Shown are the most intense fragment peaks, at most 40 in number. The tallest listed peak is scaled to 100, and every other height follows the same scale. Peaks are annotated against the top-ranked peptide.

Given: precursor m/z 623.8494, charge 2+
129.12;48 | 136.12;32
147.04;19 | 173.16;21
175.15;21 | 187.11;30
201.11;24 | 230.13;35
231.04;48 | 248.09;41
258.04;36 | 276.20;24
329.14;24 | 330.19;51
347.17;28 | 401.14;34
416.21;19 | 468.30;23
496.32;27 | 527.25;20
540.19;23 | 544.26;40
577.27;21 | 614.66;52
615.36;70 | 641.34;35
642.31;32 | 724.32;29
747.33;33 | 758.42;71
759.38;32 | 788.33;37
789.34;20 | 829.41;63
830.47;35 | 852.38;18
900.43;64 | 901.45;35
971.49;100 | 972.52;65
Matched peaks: y1+ at 175.15 | y4+ at 416.21 | y5+ at 544.26 | y7+ at 758.42 | y8+ at 829.41 | y9+ at 900.43 | y10+ at 971.49 | b2+ at 276.20 | b3+ at 347.17 | y5-NH3+ at 527.25 | b2-H2O+ at 258.04 | b3-H2O+ at 329.14 | b4-NH3+ at 401.14 | a2+ at 248.09 | parent-H2O++ at 614.66 | y7+ isotope at 759.38 | y8+ isotope at 830.47 | y9+ isotope at 901.45 | y10+ isotope at 972.52
Matches:
#1 QFAAATIQAIGR, very strong, 99%
Chemical formula: C55H91N17O16; Theoretical neutral mass: 1245.6830 Da; Mass error: +1.0 ppm; Matched intensity: 54%; Cleavages seen: 7 of 11; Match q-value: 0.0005; Neutral mass: 1245.684 Da

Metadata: Sampled organism(s): Xenopus laevis. Recorded for this sample: material: egg extract; extract: biotinylated H3.3 N-terminal tail peptide pull-down, streptavidin beads. The sample was digested using trypsin. Instrument: Orbitrap Fusion; fragmentation: HCD. Low-resolution MS/MS; allow 0.5 m/z on fragment masses.